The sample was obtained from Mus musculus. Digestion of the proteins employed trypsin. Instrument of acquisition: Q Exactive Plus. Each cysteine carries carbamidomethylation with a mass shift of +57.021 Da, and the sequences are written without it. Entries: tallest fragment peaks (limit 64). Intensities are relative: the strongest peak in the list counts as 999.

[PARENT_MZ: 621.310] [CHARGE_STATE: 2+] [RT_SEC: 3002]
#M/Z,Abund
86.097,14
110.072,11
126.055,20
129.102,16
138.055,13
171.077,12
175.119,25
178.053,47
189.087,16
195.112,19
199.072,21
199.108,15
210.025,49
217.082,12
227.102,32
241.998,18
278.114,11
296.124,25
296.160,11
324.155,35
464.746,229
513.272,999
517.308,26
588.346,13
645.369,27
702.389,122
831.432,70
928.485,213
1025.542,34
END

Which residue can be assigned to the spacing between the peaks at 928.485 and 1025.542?
The match is proline (P): gap 97.057, residue mass 97.053.

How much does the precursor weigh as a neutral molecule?
1240.605 Da, from (m/z − 1.00728) × 2.

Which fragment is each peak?
175.119 (y1) | 517.308 (y5) | 588.346 (y6) | 645.369 (y7) | 702.389 (y8) | 831.432 (y9) | 928.485 (y10) | 464.746 (y10^2+) | 1025.542 (y11) | 513.272 (y11^2+) | 217.082 (b2) | 199.072 (b2-18) | 296.124 (b3-18) | 189.087 (a2) | 195.112 (internal PP) | 199.108 (internal PE-28) | 227.102 (internal PE) | 324.155 (internal PPE) | 86.097 (L/I immonium)

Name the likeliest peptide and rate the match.
ESPPEGGAGATLR
How sure: 99%

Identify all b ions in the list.
b2.